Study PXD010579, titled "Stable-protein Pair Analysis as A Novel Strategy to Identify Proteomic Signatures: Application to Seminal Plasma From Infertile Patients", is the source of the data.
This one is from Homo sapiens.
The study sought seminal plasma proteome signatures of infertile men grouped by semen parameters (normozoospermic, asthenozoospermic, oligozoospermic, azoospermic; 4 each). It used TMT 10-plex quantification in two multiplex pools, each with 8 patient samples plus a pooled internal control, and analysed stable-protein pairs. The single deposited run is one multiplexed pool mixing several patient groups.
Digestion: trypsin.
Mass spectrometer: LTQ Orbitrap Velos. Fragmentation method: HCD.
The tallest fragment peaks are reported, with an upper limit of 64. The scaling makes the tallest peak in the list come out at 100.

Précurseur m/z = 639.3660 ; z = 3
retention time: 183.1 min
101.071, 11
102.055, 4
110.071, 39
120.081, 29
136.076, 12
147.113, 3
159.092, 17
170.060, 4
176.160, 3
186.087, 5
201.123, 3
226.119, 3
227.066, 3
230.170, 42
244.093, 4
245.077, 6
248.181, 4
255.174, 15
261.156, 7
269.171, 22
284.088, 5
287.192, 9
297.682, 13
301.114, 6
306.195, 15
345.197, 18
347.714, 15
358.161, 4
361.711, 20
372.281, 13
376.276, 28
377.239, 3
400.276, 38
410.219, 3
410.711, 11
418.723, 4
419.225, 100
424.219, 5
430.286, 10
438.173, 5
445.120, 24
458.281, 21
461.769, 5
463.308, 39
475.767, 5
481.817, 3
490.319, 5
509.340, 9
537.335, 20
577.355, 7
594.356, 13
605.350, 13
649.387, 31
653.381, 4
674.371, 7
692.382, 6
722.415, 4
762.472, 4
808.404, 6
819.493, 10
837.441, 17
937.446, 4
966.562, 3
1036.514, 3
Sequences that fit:
  (tmt)-GLHGQDLFGIWSK(tmt) (prob. 0.99)
Calculated mass: 1915.0722 Da
Precursor error: +2.1 ppm
Intensity explained: 69%
Bond coverage: 12 of 12
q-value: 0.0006
Protein: Prostatic acid phosphatase (ACP3, P15309)
Protein positions: 196-208
Taxon: Homo sapiens
Measured neutral mass: 1915.076 Da
Termini: one end was not made by the enzyme
Assigned peaks:
101.07 Q immonium
110.07 H immonium
120.08 F immonium
159.09 W immonium
186.09 int(GQ)
230.17 cleaved tag
244.09 int(QD)
269.17 b3++
287.19 b1
297.68 b4++
301.11 int(GQD)
361.71 b5++
372.28 a2
376.28 y1
400.28 b2
410.22 b6-H2O++
410.71 b6-NH3++
419.23 b6++
438.17 int(HGQD)
463.31 y2
475.77 b7++
509.34 a3
537.34 b3
594.36 b4
649.39 y3
722.42 b5
762.47 y4
819.49 y5
837.44 b6
966.56 y6